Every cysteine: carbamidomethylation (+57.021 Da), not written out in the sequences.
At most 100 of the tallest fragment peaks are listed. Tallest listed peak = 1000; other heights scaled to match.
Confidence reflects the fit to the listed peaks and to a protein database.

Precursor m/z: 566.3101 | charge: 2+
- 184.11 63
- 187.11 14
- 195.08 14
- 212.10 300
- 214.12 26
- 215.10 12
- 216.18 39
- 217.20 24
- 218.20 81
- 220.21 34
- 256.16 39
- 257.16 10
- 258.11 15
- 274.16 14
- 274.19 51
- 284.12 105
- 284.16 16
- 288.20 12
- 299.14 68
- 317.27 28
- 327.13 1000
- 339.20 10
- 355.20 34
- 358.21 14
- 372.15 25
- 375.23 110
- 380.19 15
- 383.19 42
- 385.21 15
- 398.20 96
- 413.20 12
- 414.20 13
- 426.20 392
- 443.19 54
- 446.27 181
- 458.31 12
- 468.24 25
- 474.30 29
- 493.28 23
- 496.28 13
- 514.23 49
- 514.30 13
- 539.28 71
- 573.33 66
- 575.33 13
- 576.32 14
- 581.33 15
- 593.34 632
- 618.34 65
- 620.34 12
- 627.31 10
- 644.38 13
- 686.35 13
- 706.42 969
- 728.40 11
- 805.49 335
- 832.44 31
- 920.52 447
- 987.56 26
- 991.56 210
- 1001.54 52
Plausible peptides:
1) [Carbamyl]-PADVIFATVR	0.99
Elemental formula: C51H82N14O15
Monoisotopic mass: 1130.6084 Da
Share of listed intensity explained: 82%
Bond coverage: 8 of 9
From protein: DNA replication licensing factor MCM7 (MCM7, P33993)
Residues: 657-666
Order not fixed by the main ion series: V9-R10
Identified fragments: 274.19 y2, 375.23 y3, 446.27 y4, 593.34 y5, 706.42 y6, 805.49 y7, 920.52 y8, 991.56 y9, 496.28 y9++, 212.10 b2, 327.13 b3, 426.20 b4, 539.28 b5, 686.35 b6, 257.16 y2-NH3, 358.21 y3-NH3, 575.33 y5-H2O, 576.32 y5-NH3, 184.11 a2, 299.14 a3, 398.20 a4, 187.11 int DV-CO, 215.10 int DV

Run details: The biological source of the sample is Homo sapiens. The digestion used trypsin. MS/MS fragmentation: HCD.